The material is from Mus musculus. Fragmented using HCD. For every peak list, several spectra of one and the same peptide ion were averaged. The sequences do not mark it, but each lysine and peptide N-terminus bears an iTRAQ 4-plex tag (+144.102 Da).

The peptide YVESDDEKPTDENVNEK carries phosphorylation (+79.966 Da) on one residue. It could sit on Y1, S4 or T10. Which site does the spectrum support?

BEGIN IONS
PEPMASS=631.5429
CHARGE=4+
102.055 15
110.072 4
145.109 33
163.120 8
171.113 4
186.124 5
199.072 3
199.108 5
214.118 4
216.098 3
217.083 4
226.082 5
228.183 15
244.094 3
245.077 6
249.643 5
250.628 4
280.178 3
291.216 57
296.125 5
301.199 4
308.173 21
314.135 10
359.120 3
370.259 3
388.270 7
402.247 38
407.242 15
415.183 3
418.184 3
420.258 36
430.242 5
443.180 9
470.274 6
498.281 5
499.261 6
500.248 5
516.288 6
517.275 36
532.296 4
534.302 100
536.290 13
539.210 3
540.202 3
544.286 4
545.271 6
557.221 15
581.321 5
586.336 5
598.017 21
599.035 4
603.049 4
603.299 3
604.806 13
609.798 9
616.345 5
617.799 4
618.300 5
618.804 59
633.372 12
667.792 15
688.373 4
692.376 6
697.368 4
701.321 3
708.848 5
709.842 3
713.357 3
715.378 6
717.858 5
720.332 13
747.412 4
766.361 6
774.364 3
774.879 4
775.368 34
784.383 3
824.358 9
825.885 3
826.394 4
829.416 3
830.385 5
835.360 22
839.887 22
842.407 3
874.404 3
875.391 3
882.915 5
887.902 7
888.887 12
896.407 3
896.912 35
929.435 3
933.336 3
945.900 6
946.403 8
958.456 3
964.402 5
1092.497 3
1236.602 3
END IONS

The fragment evidence, b2 at 407.242 and b3 at 536.290, agrees with S4 but not with Y1. There is a fit between b8^2 at 667.792 and b6 at 933.336 and S4, and none between b8^2 at 667.792 and b6 at 933.336 and T10. The site turns out to be S4: YVES[+79.9663]DDEKPTDENVNEK.

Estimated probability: 99%
Annotated peaks:
  291.216 y1
  420.258 y2
  534.302 y3
  633.372 y4
  747.412 y5
  308.173 b1
  407.242 b2
  536.290 b3
  933.336 b6
  667.792 b8^2
  824.358 b11^2
  888.887 b12^2
  945.900 b13^2
  402.247 y2-18
  516.288 y3-18
  517.275 y3-17
  616.345 y4-17
  720.332 b5-98
  835.360 b6-98
  964.402 b7-98
  1236.602 b8-98
  618.804 b8-98^2
  717.858 b10-98^2
  775.368 b11-98^2
  839.887 b12-98^2
  896.912 b13-98^2
  280.178 a1
  171.113 PT-28 internal
  186.124 NV-28 internal
  199.072 TD-18 internal
  199.108 PT internal
  214.118 NV internal
  216.098 EN-28 internal
  217.083 TD internal
  226.082 EN-18 internal
  244.094 EN internal
  245.077 DE internal
  296.125 PTD-18 internal
  314.135 PTD internal
  359.120 DEN internal
  370.259 KP internal
  443.180 PTDE internal
  557.221 PTDEN internal
  586.336 KPTD internal
  102.055 imm E
  145.109 tag ion
  946.403 b13^2 isotope